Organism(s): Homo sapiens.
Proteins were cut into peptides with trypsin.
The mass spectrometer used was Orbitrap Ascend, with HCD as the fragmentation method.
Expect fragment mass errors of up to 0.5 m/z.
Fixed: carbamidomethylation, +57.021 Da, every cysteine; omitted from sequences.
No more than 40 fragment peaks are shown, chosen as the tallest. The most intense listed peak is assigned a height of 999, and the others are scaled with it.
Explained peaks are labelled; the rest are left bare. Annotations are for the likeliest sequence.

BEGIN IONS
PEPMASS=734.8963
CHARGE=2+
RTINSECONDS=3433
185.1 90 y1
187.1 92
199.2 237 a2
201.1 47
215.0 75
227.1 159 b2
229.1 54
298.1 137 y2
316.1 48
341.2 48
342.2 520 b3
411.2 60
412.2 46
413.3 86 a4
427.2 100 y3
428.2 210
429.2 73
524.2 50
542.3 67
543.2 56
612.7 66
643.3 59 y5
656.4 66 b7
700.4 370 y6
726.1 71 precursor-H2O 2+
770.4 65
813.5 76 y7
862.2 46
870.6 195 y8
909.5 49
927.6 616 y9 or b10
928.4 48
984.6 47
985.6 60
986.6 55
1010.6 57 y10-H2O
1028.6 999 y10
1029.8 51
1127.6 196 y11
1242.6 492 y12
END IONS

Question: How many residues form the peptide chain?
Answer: Length: 14 residues.

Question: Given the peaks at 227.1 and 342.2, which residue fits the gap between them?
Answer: Gap: 115.1 | Match: aspartate (D) | Residue mass: 115.0

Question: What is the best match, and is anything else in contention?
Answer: {"LLDVTGGLGTDELR[+10.0083]": "near certain, 99%"}

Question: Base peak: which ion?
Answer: That peak, m/z 1028.6, is y10: the last 10 residues (TGGLGTDELR), charge 1+.

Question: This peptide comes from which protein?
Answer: Ribosomal biogenesis protein LAS1L (LAS1L, Q9Y4W2), residues 99 to 112.

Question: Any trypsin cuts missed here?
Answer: None present.